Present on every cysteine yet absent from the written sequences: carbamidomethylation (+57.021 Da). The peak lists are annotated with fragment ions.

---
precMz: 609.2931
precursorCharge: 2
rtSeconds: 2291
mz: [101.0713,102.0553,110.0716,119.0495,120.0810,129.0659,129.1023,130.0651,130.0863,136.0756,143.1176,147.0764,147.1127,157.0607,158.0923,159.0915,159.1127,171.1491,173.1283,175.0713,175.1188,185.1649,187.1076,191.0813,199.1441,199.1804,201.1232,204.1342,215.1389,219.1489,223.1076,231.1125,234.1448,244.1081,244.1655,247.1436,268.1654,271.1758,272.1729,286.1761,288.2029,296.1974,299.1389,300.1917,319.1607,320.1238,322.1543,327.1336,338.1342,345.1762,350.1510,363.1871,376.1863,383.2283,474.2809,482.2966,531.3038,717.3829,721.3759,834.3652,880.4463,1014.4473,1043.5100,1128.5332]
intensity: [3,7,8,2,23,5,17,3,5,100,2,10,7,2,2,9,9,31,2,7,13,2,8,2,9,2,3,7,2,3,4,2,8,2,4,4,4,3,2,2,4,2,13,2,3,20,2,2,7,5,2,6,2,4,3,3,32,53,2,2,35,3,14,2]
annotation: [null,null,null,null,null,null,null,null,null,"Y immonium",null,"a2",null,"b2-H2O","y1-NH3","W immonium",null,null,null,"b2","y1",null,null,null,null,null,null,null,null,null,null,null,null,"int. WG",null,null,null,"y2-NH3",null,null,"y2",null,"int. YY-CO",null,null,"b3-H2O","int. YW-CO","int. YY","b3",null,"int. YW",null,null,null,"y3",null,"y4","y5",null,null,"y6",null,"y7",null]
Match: SSYYWGWIR
Est. probability: 99%
Modifications: none
Chemical formula: C60H76N14O14
Precursor error: +4.2 ppm
Matched intensity: 60%
Source protein: Immunoglobulin heavy variable 4-39 (IGHV4-39, P01824)
Protein positions: 58-66
Species: Homo sapiens
Stretches of unproven order: none

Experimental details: The sample was taken from Homo sapiens. The sample: material: blood plasma; clinical group: obesity; extract: undepleted plasma digest. Fragmentation was done with HCD.